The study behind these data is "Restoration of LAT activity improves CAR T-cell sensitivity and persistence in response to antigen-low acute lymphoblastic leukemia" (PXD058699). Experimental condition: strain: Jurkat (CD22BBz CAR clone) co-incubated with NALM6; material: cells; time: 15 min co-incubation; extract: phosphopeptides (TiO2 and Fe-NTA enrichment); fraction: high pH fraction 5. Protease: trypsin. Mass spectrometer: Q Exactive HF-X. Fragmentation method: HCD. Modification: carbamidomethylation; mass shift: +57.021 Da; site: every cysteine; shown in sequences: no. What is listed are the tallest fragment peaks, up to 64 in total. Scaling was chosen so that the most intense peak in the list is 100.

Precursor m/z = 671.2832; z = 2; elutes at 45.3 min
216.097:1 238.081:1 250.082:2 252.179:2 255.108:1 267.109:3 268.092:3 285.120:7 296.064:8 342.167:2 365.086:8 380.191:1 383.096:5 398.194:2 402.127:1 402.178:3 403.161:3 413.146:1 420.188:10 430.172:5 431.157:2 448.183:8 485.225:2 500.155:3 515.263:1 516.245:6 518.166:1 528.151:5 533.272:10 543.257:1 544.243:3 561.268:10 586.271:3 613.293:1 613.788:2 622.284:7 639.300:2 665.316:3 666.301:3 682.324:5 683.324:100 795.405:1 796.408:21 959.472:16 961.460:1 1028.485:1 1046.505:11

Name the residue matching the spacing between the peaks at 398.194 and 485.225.
The distance between the peaks is 87.031, which fits the residue mass of serine (S), 87.032.

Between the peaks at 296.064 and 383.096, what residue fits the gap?
Subtraction gives 87.032, which matches the residue mass of serine (S) (87.032).

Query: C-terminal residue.
The residue is arginine (R).

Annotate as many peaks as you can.
y3 +GCR[+6.0201] = 398.194, y4 +S = 485.225, y5 +T = 586.271, y6 +P = 683.324, y6++ = 342.167, y7 +I = 796.408, y8 +Y = 959.472, y9 +S = 1046.505, b2 +S[+79.9663]Q = 296.064, b3 +S = 383.096, y6-H2O = 665.316, y6-NH3 = 666.301, y9-H2O = 1028.485, b3-H3PO4 = 285.120, b3-H2O = 365.086, b4-H3PO4 = 448.183, b4-H2O = 528.151, b5-H3PO4 = 561.268, int QS = 216.097

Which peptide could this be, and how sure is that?
S[+79.9663]QSYIPTSGCR[+6.0201] [high]

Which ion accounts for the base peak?
m/z 683.324 = y6; the last 6 residues (PTSGCR), charge 1+.